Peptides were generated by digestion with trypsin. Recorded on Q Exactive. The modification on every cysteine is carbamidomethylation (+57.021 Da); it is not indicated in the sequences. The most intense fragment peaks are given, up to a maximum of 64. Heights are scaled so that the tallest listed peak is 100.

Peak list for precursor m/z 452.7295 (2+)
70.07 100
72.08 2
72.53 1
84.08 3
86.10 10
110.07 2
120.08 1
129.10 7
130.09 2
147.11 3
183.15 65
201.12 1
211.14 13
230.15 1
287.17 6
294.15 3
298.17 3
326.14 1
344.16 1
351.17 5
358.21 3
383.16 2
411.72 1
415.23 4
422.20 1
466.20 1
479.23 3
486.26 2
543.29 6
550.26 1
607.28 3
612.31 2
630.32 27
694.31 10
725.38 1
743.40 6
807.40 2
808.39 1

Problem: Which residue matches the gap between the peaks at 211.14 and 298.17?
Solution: Observed 87.03, residue mass 87.03, matched to serine (S).

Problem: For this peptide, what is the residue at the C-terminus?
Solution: That is lysine (K).

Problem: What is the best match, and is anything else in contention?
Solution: PLSGAGAGM(ox)K (confidence 0.99)

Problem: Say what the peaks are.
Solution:
ion	m/z
P immonium	70.07
K-NH3 immonium	84.08
L/I immonium	86.10
y1-H2O	129.10
y1-NH3	130.09
y1	147.11
a2	183.15
int LS	201.12
b2	211.14
y2-CH4SO	230.15
y3-CH4SO	287.17
y2	294.15
b3	298.17
y3	351.17
y4-CH4SO	358.21
y5-CH4SO	415.23
y4	422.20
y5	479.23
y6-CH4SO	486.26
y7-CH4SO	543.29
y6	550.26
y7	607.28
y8-CH4SO	630.32
y8	694.31
y9-CH4SO	743.40
y9	807.40

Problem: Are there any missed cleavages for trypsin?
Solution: Missed sites: 0.

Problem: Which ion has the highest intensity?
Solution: What appears at m/z 70.07 is P immonium, namely the immonium ion of proline.